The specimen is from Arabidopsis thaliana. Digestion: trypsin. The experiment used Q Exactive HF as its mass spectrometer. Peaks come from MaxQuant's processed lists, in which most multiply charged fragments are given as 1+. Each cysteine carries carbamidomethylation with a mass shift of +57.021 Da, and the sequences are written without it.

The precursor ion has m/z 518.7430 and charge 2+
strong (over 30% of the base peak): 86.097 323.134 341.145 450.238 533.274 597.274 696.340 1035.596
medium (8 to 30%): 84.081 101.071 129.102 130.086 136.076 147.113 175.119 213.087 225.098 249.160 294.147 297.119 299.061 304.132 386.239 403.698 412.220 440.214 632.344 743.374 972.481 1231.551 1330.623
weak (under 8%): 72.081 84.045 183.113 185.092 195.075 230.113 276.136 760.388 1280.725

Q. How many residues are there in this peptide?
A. Residue count: 9.

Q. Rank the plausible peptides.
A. [-17.0265]-QTQVM[+15.9949]GVM[+15.9949]K
Estimated probability: 99%
Runners-up: nothing close

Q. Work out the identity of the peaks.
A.
imm(V): 72.081
a1: 84.045
imm(K-NH3): 84.081
imm(Q): 101.071
y1-H2O: 129.102
y1-NH3: 130.086
y1: 147.113
a2: 185.092
b2-H2O: 195.075
b2: 213.087
internal-TQ: 230.113
y2-H2O: 276.136
y2: 294.147
internal-VM[+15.9949]G: 304.132
b3-H2O: 323.134
b3: 341.145
y4-CH4SO: 386.239
a4: 412.220
b4: 440.214
y4: 450.238
y5-CH4SO: 533.274
y5: 597.274
y6-CH4SO: 632.344
y6: 696.340

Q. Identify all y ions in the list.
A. y1, y2, y4, y5 and y6.

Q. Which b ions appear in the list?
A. b2, b3 and b4.

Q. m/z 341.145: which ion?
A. Peak at m/z 341.145, assigned b3: the first 3 residues (QTQ), charge 1+.

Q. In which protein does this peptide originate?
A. Suppressor of mec-8 and unc-52 protein homolog 1 (SMU1, Q8W117), residues 99 to 107; it is shared, with other genes numbering 2.